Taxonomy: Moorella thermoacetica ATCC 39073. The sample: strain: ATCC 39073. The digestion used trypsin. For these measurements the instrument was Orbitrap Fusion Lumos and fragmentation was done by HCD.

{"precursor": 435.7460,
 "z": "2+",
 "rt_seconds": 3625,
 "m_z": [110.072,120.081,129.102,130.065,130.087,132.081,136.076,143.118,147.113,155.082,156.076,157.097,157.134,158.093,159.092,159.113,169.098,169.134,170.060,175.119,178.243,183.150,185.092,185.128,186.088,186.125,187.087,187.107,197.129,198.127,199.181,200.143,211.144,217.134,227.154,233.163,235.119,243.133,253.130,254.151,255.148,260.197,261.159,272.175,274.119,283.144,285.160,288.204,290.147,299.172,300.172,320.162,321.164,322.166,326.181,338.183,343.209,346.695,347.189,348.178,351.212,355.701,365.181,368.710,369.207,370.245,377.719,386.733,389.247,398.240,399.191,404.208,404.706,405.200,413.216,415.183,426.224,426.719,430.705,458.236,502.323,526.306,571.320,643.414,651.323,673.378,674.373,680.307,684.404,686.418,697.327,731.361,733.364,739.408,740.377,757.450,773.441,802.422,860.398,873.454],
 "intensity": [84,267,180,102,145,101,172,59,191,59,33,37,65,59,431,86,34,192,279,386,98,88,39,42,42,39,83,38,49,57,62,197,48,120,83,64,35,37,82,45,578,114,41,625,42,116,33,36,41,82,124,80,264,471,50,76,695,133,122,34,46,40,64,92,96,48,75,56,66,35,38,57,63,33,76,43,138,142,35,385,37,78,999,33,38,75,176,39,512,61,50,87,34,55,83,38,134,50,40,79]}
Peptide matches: {"WLIDAPR": "confident, 99%"}
Molecular formula: C41H63N11O10
Precursor mass error: +1.7 ppm
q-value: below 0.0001
Residues the ladder does not order: none
Annotated peaks:
- 571.320: y5
- 343.209: y3
- 272.175: y2
- 255.148: y2-NH3
- 684.404: y6
- 159.092: immonium W
- 175.119: y1
- 458.236: y4
- 300.172: b2
- 158.093: y1-NH3
- 326.181: y3-NH3